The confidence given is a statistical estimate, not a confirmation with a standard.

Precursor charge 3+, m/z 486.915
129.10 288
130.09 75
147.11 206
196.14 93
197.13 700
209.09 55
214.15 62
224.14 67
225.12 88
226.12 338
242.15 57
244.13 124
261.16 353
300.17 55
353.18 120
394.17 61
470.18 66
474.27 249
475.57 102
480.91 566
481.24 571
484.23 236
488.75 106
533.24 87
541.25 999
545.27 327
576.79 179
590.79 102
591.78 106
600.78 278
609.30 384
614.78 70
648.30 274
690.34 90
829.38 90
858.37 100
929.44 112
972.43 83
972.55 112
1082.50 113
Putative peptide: QLQNRESENVNK, probability 99%
Molecular formula: C58H99N21O23 | Calculated monoisotopic mass: 1457.7223 Da | Matched intensity: 68% | Backbone bonds with an ion: 6 of 11 | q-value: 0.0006 | Protein: Dynein regulatory complex subunit 7 C-terminal domain-containing protein (SS50377_14676, V6LNV6) | Organism: Spironucleus salmonicida
Peak labels: y1-H2O = 129.10, y1-NH3 = 130.09, y1 = 147.11, a2 = 214.15, b2-H2O = 224.14, b2-NH3 = 225.12, b2 = 242.15, y2-NH3 = 244.13, y2 = 261.16, b3-NH3 = 353.18, y4 = 474.27, p-H2O 3+ = 480.91, p-H2O 3+ M+1 = 481.24, b8-H2O 2+ = 484.23, b9-H2O 2+ = 541.25, y9 2+ = 545.27, b10-H2O 2+ = 590.79, y10-NH3 2+ = 600.78, y10 2+ = 609.30, b11-NH3 2+ = 648.30, y6 = 690.34

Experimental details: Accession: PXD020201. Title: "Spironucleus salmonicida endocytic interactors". In terms of species, the sample is from Spironucleus salmonicida. Experimental condition: extract: native anti-HA co-immunoprecipitation eluate. For digestion, trypsin was used. Acquired on Orbitrap Fusion Lumos.